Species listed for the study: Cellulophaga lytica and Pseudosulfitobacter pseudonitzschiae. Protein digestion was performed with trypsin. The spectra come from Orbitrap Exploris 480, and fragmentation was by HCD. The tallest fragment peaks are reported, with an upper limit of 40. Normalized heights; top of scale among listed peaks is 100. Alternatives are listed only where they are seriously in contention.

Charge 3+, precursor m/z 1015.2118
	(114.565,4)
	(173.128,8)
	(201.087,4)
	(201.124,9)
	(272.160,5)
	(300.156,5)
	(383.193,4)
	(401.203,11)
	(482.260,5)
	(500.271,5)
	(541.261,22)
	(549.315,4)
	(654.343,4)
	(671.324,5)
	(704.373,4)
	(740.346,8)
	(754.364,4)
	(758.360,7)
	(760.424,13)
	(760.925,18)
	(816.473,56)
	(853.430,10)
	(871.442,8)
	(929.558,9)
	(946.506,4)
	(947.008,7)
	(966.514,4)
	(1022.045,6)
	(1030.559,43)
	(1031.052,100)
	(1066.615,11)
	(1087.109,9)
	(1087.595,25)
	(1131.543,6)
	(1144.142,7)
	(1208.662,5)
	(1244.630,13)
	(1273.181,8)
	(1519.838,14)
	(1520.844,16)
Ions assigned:
- y4, 549.315
- y7 +PGI, 816.473
- y8 +I, 929.558
- y9 +H, 1066.615
- y13, 1519.838
- y13++, 760.424
- y17++, 946.506
- y19++ +PA, 1030.559
- b2 +TV, 201.124
- b3 +A, 272.160
- b4 +E, 401.203
- b5 +V, 500.271
- b7 +EE, 758.360
- b8 +L, 871.442
- y19-NH3++, 1022.045
- b4-H2O, 383.193
- b5-H2O, 482.260
- b7-H2O, 740.346
- b8-H2O, 853.430
- b9-H2O, 966.514
- a2, 173.128
- int(AE), 201.087
- int(VAE), 300.156
- int(PAGSLD), 541.261
- int(PNEIHI), 704.373
- y13++ 13C, 760.925
- y17++ 13C, 947.008
- y19++ 13C, 1031.052
- y13 13C, 1520.844
Candidate peptides:
#1 TVAEVEELLPAGSLDPNEIHIPGIFVQR (0.90)
Formula: C137H219N35O43
Theoretical neutral mass: 3042.6026 Da
Error: +3.6 ppm
Explained intensity: 82%
Bonds covered: 13 of 27
From protein: 3-oxoacid CoA-transferase, A subunit (Celly_1412, F0RHX5)
Peptide ends: one end was not made by the enzyme
Order not fixed by the main ion series: T1-V2, P10-A11, G12-D15, P16-I19, P22-I24, F25-R28